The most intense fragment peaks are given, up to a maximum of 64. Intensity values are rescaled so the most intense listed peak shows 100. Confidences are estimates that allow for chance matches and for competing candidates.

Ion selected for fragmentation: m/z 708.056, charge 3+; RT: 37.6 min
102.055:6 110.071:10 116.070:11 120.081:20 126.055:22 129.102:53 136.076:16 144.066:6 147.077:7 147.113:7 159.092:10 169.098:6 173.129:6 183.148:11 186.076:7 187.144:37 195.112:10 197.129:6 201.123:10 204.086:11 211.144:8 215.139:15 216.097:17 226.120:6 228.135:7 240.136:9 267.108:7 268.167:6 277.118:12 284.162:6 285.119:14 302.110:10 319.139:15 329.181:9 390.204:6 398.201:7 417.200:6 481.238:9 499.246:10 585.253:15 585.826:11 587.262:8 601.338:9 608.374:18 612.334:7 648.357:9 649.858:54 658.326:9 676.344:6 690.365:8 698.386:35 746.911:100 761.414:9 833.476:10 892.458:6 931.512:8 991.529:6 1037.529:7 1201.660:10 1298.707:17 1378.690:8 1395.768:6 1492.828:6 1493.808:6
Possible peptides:
1. TINTSIPPPPIVADKSWSAK 0.90
Intensity explained: 56%; Backbone bonds with an ion: 9 of 19; Protein match: Protein PRRC2C (LOC103512130, A0A3Q0J3F8); Species: Diaphorina citri
What each peak is: y1-H2O 129.102; y1 147.113; immonium W 159.092; internal IP-CO 183.148; a2 187.144; internal PP 195.112; b2-H2O 197.129; y2-NH3 201.123; internal IP 211.144; b2 215.139; internal NT 216.097; internal IN 228.135; b3 329.181; b5-H2O 499.246; y11++ 601.338; b6-H2O 612.334; y12++ 649.858; y13++ 698.386; y14++ 746.911; y8 892.458; y9 991.529; y11 1201.660; y12 1298.707; y13 1395.768; y14 1492.828

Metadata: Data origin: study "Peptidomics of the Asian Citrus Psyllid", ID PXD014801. This one is from Diaphorina citri. Undigested sample; no protease applied. Instrument used: Orbitrap Fusion Lumos.